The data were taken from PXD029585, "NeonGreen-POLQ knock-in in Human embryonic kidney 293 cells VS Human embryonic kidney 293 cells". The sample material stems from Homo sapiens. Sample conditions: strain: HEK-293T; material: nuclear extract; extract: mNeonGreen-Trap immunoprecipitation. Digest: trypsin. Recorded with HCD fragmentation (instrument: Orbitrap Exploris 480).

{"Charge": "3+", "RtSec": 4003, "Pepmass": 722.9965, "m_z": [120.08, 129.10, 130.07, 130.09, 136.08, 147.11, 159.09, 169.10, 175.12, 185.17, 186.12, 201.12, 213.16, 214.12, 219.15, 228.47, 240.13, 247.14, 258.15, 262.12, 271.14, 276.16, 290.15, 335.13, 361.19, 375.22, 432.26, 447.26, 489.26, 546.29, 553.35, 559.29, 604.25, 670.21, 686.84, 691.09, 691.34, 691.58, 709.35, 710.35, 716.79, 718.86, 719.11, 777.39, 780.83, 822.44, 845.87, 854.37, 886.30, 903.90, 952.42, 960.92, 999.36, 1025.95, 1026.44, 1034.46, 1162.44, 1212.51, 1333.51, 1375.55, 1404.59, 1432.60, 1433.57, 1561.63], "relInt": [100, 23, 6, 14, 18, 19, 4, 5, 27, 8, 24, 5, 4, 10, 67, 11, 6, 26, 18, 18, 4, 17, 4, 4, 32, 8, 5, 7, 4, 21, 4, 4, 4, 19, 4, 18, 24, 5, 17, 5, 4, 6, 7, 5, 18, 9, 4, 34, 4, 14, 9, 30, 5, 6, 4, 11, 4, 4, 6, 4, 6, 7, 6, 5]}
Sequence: M[Oxidation]NCDRVFNVFCLYGNVEK (90%)
Modifications: oxidation on M1
Elemental formula: C94H143N25O28S3
Error: -0.9 ppm
Explained intensity: 41%
From protein: Heterogeneous nuclear ribonucleoprotein L (HNRNPL, P14866)
Organism: Homo sapiens
Identified fragments:
m/z 147.11: y1
m/z 276.16: y2
m/z 375.22: y3
m/z 489.26: y4
m/z 546.29: y5
m/z 709.35: y6
m/z 822.44: y7
m/z 129.10: y1-H2O
m/z 130.09: y1-NH3
m/z 258.15: y2-H2O
m/z 130.07: y2-NH3++
m/z 691.34: y6-H2O
m/z 271.14: int GNV
m/z 335.13: int YGN
m/z 361.19: int VFN
m/z 120.08: Imm-F
m/z 136.08: Imm-Y